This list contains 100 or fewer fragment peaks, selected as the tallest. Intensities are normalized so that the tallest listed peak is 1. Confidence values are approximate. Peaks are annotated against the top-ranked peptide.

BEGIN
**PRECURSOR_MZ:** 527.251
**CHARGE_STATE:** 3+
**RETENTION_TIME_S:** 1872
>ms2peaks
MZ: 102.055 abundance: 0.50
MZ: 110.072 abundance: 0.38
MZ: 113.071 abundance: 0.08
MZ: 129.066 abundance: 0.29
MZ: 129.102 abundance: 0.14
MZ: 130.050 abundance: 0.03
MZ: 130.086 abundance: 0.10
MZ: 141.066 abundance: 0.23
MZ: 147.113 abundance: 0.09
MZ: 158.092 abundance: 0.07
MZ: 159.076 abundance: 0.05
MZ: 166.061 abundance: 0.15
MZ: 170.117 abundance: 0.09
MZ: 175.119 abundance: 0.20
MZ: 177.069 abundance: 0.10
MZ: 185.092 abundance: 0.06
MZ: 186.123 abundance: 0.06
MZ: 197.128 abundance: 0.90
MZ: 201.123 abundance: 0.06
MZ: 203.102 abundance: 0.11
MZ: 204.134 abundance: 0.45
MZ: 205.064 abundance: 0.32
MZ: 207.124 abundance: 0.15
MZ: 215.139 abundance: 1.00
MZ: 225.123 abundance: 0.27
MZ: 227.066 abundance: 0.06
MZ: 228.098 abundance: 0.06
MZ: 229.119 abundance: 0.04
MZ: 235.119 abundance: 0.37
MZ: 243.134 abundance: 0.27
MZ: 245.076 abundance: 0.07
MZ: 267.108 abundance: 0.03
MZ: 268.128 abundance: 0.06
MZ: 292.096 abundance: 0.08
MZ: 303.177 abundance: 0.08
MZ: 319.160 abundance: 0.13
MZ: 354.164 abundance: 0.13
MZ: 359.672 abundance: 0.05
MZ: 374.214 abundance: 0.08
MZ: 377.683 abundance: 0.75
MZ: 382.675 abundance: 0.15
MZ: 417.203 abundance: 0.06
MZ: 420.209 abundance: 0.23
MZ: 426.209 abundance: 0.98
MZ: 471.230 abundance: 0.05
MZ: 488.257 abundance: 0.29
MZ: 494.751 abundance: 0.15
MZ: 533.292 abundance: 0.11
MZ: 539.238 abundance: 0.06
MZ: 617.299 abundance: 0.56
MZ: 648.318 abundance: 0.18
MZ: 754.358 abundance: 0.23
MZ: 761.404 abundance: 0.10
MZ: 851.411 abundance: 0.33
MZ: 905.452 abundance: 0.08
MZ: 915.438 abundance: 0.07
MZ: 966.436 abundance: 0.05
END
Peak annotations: a1 102.055, immonium H 110.072, int AG 129.066, y1-NH3 158.092, y1 175.119, int PH-CO 207.124, a2 215.139, b2-H2O 225.123, int ED-H2O 227.066, int PH 235.119, b2 243.134, int ED 245.076, int HE 267.108, y3 303.177, b3-H2O 354.164, y4 374.214, y7^2 377.683, y8-H2O^2 417.203, y8^2 426.209, y5-NH3 471.230, y5 488.257, y10-H2O^2 539.238, y6 617.299, y7 754.358, y8 851.411, y9 966.436
What it could be: {"EIELEDPHENAGAR": "firm, 99%"}
Explained intensity: 62%
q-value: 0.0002
From protein: Chaperonin GroEL 2 (groEL2, Q5N3T6)
Residues: 58-71
Residues the ladder does not order: E1-I2, E3-E5, G12-A13

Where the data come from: The sample derives from Synechococcus elongatus PCC 7942 = FACHB-805. The sample: strain: PCC 7942; material: isolated thylakoid membranes; genotype: wild type; medium: BG11; treatment: growth light (40 µmol photons m-2 s-1); time: 14 days. The proteins had been digested by trypsin. Mass spectrometer: Q Exactive.